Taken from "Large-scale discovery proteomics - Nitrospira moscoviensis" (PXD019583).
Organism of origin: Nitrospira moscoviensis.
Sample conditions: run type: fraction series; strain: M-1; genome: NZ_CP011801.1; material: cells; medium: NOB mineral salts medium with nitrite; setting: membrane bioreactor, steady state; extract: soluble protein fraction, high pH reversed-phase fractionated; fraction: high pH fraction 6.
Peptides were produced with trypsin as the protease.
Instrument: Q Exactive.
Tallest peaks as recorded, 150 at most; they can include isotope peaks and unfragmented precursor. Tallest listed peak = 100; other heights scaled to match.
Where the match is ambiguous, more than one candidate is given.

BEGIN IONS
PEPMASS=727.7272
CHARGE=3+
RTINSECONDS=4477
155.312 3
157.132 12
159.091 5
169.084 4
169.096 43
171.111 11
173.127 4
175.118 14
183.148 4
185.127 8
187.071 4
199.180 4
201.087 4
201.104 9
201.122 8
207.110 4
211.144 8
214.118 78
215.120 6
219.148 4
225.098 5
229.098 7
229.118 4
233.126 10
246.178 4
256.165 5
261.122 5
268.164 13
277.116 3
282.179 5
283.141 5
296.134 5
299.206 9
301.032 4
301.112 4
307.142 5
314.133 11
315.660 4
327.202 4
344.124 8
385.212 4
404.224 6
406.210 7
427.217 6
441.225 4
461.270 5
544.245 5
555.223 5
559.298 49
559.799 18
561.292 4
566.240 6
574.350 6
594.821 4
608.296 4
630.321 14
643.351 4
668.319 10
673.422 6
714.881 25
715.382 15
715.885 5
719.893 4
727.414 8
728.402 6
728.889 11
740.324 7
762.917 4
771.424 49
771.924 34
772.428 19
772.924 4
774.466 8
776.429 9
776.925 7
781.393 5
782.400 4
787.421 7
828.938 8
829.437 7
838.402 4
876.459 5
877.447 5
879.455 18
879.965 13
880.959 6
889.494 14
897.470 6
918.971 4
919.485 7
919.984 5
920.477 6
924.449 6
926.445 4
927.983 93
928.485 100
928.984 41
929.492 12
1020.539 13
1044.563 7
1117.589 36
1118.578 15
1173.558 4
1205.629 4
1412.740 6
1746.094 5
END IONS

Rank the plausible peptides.
AAALPTDLPGRLEFVPEQTR - 0.99

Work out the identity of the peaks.
175.12: y1 | 404.22: y3 | 630.32: y5 | 315.66: y5++ | 876.46: y7 | 1118.58: y9 | 714.88: y12++ | 771.42: y13++ | 828.94: y14++ | 879.46: y15++ | 927.98: y16++ | 214.12: b3 | 327.20: b4 | 776.43: b15++ | 762.92: y13-NH3++ | 918.97: y16-H2O++ | 919.49: y16-NH3++ | 299.21: a4 | 157.13: int. AL-CO | 183.15: int. LP-CO | 185.13: int. AL | 201.12: int. DL-CO | 211.14: int. LP | 229.12: int. DL | 256.17: int. AAL | 268.16: int. LPG | 277.12: int. EF | 282.18: int. ALP | 314.13: int. PTD | 427.22: int. LPTD | 215.12: b3 M+1 | 715.38: y12++ M+1 | 715.89: y12++ M+2 | 771.92: y13++ M+1 | 772.43: y13++ M+2 | 772.92: y13++ M+3 | 776.93: b15++ M+1 | 829.44: y14++ M+1 | 919.98: y16-NH3++ M+1 | 928.49: y16++ M+1 | 928.98: y16++ M+2 | 929.49: y16++ M+3

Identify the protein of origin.
Para-aminobenzoate synthase component 1 (pabB, A0A0K2GHW7), residues 201 to 220.